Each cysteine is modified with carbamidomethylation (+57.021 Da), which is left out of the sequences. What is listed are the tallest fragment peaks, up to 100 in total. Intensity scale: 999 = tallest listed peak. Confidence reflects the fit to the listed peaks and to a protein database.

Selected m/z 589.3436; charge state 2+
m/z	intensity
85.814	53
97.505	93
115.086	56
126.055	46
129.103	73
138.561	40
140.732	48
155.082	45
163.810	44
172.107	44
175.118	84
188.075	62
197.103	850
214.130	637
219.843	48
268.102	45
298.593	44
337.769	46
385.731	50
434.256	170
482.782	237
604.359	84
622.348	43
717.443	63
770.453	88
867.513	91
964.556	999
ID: GRPPPVIGQTR
Confidence: 0.99
Elemental formula: C51H88N18O14
Mass error: -0.1 ppm
Explained intensity: 80%
Backbone bonds with an ion: 6 of 10
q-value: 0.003
Cleavage: one end was not made by the enzyme
Order not fixed by the main ion series: G1-R2, P5-V6, G8-T10
Peak labels:
| m/z | ion |
|---|---|
| 175.118 | y1 |
| 770.453 | y7 |
| 385.731 | y7++ |
| 867.513 | y8 |
| 434.256 | y8++ |
| 964.556 | y9 |
| 482.782 | y9++ |
| 214.130 | b2 |
| 604.359 | b6 |
| 717.443 | b7 |
| 197.103 | b2-NH3 |

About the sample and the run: The study covers Leishmania tarentolae and Trypanosoma cruzi cruzi. Proteolytic enzyme: trypsin. Measured on Q Exactive.